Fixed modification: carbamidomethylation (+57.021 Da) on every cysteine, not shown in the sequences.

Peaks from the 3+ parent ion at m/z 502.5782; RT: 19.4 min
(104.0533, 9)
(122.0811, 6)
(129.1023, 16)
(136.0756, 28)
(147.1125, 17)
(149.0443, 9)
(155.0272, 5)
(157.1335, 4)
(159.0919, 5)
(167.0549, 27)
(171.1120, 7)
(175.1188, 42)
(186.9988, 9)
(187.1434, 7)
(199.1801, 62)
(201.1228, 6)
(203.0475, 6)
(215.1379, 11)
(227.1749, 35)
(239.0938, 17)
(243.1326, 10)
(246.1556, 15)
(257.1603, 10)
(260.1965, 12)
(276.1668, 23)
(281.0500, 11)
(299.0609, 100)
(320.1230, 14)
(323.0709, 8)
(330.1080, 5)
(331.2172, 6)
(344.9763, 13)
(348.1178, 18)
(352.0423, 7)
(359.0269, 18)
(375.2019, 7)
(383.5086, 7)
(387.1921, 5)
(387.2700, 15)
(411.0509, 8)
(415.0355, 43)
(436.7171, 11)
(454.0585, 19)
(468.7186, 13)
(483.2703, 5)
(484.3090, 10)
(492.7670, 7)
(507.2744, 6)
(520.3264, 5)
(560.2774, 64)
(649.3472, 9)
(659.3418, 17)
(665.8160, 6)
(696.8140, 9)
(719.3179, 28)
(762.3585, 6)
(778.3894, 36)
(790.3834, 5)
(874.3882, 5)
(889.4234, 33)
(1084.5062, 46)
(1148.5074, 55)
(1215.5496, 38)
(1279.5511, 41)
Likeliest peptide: LLMPDNM(+15.99)SQERR - firm, 98%
PTMs: oxidation on M7; Monoisotopic mass: 1504.7126 Da; Precursor mass error: +0.1 ppm; Bonds covered: 6 of 11; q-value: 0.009
Explained peaks: 104.05 -> M immonium; 175.12 -> y(1); 199.18 -> a(2); 227.17 -> b(2); 331.22 -> y(2); 383.51 -> y(9)(3+); 436.72 -> y(7)-CH4SO(2+); 468.72 -> y(7)(2+); 696.81 -> y(11)(2+); 1084.51 -> y(9)-CH4SO; 1148.51 -> y(9); 1215.55 -> y(10)-CH4SO; 1279.55 -> y(10)

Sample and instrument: Proteins were subjected to digestion with trypsin. Measurements were performed with Q Exactive Plus as the instrument.